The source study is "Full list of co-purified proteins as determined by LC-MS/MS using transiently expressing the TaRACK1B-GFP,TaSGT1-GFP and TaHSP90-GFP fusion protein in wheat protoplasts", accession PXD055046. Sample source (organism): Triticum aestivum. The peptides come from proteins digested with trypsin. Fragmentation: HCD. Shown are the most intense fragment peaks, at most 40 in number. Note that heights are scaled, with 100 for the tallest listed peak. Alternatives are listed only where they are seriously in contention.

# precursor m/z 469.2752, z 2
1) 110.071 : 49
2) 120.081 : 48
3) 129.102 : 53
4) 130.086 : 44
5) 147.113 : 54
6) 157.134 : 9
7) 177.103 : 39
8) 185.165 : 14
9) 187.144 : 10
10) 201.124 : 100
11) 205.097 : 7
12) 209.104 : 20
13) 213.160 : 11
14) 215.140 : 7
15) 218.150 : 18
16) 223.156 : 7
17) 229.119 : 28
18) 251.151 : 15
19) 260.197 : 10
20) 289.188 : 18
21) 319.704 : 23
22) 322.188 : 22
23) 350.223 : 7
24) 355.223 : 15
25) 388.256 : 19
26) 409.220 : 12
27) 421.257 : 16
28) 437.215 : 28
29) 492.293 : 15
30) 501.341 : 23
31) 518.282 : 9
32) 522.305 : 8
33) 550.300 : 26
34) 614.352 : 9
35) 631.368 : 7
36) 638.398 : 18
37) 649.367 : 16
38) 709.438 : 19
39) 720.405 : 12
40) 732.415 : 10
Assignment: DLAHLVAAK
Certainty: 99%
Next best: none close
Modifications: none | Calculated monoisotopic mass: 936.5393 Da | Mass error: -3.6 ppm | Backbone bonds with an ion: 7 of 8 | Observed mass: 936.536 Da | Peptide ends: one end was not made by the enzyme | Order taken from the database: D1-L2
Interpreted peaks:
1) 110.071 : 49 imm. H
2) 120.081 : 48 ?
3) 129.102 : 53 y1-H2O
4) 130.086 : 44 y1-NH3
5) 147.113 : 54 y1
6) 157.134 : 9 ?
7) 177.103 : 39 ?
8) 185.165 : 14 LV-CO internal
9) 187.144 : 10 ?
10) 201.124 : 100 a2
11) 205.097 : 7 ?
12) 209.104 : 20 AH internal
13) 213.160 : 11 LV internal
14) 215.140 : 7 ?
15) 218.150 : 18 y2
16) 223.156 : 7 HL-CO internal
17) 229.119 : 28 b2
18) 251.151 : 15 HL internal
19) 260.197 : 10 ?
20) 289.188 : 18 y3
21) 319.704 : 23 y6^2+
22) 322.188 : 22 LAH internal
23) 350.223 : 7 ?
24) 355.223 : 15 y7^2+
25) 388.256 : 19 y4
26) 409.220 : 12 a4
27) 421.257 : 16 AHLV internal
28) 437.215 : 28 b4
29) 492.293 : 15 ?
30) 501.341 : 23 y5
31) 518.282 : 9 ?
32) 522.305 : 8 a5
33) 550.300 : 26 b5
34) 614.352 : 9 ?
35) 631.368 : 7 ?
36) 638.398 : 18 y6
37) 649.367 : 16 b6
38) 709.438 : 19 y7
39) 720.405 : 12 b7
40) 732.415 : 10 ?